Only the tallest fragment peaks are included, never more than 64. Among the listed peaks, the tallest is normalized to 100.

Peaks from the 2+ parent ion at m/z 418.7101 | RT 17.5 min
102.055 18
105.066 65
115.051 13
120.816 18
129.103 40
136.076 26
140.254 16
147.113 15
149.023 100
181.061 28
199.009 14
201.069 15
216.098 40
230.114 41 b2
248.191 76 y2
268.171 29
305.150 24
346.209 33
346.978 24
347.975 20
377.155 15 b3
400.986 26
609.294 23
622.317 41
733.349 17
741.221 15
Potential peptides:
1. TQM[Oxidation]PDPK[Label:2H(4)] (confidence 55%)
2. something unlisted (confidence 45%)

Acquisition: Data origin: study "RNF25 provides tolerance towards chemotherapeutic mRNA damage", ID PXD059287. The sample originates from Homo sapiens. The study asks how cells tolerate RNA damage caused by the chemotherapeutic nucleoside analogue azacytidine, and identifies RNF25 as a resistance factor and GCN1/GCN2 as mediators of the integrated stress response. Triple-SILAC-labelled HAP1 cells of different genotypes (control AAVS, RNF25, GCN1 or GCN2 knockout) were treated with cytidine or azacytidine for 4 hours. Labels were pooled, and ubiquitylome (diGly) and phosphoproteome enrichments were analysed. Recorded for this sample: strain: HAP1; material: cells; dose: 5 µM; time: 4 hours; extract: diGly (ubiquitin remnant) peptide enrichment. Proteins were cut into peptides with trypsin. Instrument = Q Exactive Plus; fragmentation = HCD.